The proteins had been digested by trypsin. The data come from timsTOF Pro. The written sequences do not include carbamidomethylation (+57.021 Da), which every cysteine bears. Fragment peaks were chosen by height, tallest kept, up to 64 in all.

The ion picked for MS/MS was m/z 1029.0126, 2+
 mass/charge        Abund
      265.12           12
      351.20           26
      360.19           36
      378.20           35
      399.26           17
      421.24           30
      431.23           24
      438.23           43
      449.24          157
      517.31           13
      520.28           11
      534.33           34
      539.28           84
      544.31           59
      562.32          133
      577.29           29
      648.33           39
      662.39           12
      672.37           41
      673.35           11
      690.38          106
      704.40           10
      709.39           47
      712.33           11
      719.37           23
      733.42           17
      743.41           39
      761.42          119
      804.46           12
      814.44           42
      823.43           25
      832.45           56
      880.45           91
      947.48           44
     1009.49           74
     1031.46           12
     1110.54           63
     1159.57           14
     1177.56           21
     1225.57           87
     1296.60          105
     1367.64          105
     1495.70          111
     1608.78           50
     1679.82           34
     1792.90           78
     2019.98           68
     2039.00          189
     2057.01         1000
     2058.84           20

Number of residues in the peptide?
Peptide length = 20 residues.

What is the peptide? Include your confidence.
YTLAIQAADTEGNGLTSFGK
Reliability: very high
Close rivals: none close

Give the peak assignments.
351.20 y3, 438.23 y4, 539.28 y5, 709.39 y7, 823.43 y8, 880.45 y9, 1009.49 y10, 1110.54 y11, 1225.57 y12, 1296.60 y13, 1367.64 y14, 1495.70 y15, 1608.78 y16, 1679.82 y17, 1792.90 y18, 265.12 b2, 378.20 b3, 449.24 b4, 562.32 b5, 690.38 b6, 761.42 b7, 832.45 b8, 947.48 b9, 1177.56 b11, 360.19 b3-H2O, 431.23 b4-H2O, 544.31 b5-H2O, 672.37 b6-H2O, 673.35 b6-NH3, 743.41 b7-H2O, 814.44 b8-H2O, 421.24 a4, 534.33 a5, 662.39 a6, 733.42 a7, 804.46 a8, 2057.01 precursor, 399.26 TLAI internal